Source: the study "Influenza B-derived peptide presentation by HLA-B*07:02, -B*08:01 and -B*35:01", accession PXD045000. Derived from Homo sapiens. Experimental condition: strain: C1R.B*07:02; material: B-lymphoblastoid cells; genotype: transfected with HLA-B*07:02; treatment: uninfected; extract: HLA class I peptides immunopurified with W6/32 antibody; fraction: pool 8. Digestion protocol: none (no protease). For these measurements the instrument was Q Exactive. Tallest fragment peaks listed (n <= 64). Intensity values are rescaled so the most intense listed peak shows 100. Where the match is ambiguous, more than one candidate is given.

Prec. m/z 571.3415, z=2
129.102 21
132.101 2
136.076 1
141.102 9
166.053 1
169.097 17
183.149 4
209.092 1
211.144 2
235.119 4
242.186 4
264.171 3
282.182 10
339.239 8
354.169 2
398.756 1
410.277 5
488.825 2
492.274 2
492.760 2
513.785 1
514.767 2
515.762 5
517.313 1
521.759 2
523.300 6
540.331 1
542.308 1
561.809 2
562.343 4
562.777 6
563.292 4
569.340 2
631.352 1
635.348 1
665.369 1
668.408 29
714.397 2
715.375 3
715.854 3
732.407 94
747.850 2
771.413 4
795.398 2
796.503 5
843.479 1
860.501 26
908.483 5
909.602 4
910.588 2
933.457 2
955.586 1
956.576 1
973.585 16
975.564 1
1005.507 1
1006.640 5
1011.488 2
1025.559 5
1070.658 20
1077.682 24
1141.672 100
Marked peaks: a2 = 141.102; y1 = 166.053; b2 = 169.097; internal PL-CO = 183.149; internal PL = 211.144; internal LK = 242.186; b3-H2O = 264.171; b3 = 282.182; internal PLK = 339.239; b4 = 410.277; b9^2+ = 488.825; parent-H2O^2+ = 562.343; y5 = 635.348; y6-CH4SO = 668.408; y6-H2O = 714.397; y6-NH3 = 715.375; y6 = 732.407; y7-CH4SO = 796.503; y7-NH3 = 843.479; y7 = 860.501; y8-H2O = 955.586; y8 = 973.585; y9-CH4SO = 1006.640; parent = 1141.672
Sequences that fit:
1) APLKPVRITM[Oxidation]: 99%
Mods: oxidation on M10 | Calculated monoisotopic mass: 1140.6689 Da | Mass error: -0.4 ppm | Precursor neutral mass: 1140.668 Da